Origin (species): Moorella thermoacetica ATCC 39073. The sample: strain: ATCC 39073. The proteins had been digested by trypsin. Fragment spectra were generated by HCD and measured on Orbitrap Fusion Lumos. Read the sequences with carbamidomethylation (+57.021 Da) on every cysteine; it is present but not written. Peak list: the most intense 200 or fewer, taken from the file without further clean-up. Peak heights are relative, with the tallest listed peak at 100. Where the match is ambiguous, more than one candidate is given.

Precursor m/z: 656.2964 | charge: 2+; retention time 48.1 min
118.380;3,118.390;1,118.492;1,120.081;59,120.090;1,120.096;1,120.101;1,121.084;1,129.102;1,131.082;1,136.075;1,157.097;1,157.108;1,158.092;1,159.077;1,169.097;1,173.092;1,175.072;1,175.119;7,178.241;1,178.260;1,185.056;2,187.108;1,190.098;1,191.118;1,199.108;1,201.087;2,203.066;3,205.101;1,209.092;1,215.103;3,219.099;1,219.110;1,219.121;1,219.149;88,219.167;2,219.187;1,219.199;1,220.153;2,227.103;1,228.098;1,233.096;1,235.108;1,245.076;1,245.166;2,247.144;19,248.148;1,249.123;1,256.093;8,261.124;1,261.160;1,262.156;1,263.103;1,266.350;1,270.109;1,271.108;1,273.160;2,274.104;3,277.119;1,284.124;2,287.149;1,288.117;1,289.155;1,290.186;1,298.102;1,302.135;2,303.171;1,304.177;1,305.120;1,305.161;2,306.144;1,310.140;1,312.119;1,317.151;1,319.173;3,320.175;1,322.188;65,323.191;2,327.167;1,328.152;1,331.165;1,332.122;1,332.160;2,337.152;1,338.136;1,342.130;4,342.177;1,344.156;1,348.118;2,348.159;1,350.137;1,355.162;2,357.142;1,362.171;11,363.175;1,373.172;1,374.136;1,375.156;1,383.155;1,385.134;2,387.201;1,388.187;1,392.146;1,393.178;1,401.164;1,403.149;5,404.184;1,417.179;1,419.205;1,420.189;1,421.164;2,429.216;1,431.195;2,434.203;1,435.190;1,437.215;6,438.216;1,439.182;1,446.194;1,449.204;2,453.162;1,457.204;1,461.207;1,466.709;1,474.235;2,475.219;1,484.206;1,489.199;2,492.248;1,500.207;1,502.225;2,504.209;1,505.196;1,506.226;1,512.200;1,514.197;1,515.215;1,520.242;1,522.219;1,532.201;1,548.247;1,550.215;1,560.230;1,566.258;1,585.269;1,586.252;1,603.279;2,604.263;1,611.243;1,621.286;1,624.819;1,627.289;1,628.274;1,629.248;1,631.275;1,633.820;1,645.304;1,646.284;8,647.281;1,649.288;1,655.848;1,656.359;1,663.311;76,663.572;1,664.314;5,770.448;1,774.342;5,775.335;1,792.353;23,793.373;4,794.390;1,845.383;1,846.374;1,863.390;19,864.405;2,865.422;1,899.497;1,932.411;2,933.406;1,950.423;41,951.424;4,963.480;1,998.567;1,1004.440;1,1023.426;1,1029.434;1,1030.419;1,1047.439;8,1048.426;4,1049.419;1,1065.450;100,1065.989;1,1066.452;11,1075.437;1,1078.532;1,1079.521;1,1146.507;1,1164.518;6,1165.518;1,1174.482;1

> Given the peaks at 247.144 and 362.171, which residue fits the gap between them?
They sit 115.027 apart, and that matches aspartate (D) (residue mass 115.027).

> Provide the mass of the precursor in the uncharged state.
Mass (neutral) 1310.578 Da, computed as (m/z − 1.00728) × 2.

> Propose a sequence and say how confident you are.
FVDSAEPEDFR - high

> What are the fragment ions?
- 175.119: y1
- 322.188: y2
- 437.215: y3
- 566.258: y4
- 663.311: y5
- 332.160: y5 2+
- 792.353: y6
- 863.390: y7
- 950.423: y8
- 1065.450: y9
- 1164.518: y10
- 247.144: b2
- 362.171: b3
- 449.204: b4
- 520.242: b5
- 649.288: b6
- 157.108: y1-H2O
- 158.092: y1-NH3
- 304.177: y2-H2O
- 305.161: y2-NH3
- 419.205: y3-H2O
- 420.189: y3-NH3
- 548.247: y4-H2O
- 645.304: y5-H2O
- 646.284: y5-NH3
- 774.342: y6-H2O
- 845.383: y7-H2O
- 932.411: y8-H2O
- 466.709: y8-H2O 2+
- 1047.439: y9-H2O
- 1048.426: y9-NH3
- 1146.507: y10-H2O
- 431.195: b4-H2O
- 502.225: b5-H2O
- 631.275: b6-H2O
- 219.149: a2
- 492.248: a5
- 621.286: a6
- 131.082: int SA-CO
- 159.077: int SA
- 173.092: int AE-CO
- 175.072: int DS-CO
- 185.056: int DS-H2O
- 187.108: int VD-CO
- 199.108: int EP-CO
- 201.087: int AE
- 203.066: int DS
- 209.092: int EP-H2O
- 215.103: int VD
- 227.103: int EP
- 235.108: int DF-CO
- 245.076: int ED
- 256.093: int DSA-H2O
- 263.103: int DF
- 274.104: int DSA
- 284.124: int VDS-H2O
- 302.135: int VDS
- 342.130: int PED
- 373.172: int VDSA
- 374.136: int EDF-H2O
- 392.146: int EDF
- 403.149: int DSAE
- 489.199: int PEDF
- 120.081: imm F
- 248.148: b2 isotope
- 323.191: y2 isotope
- 363.175: b3 isotope
- 438.216: y3 isotope
- 647.281: y5-NH3 isotope
- 664.314: y5 isotope
- 951.424: y8 isotope
- 1066.452: y9 isotope
- 1165.518: y10 isotope

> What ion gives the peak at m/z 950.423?
m/z: 950.423 | Ion: y8 | Description: the last 8 residues (SAEPEDFR), charge 1+

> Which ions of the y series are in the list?
y1, y2, y3, y4, y5, y6, y7, y8, y9 and y10.

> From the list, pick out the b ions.
b2, b3, b4, b5 and b6.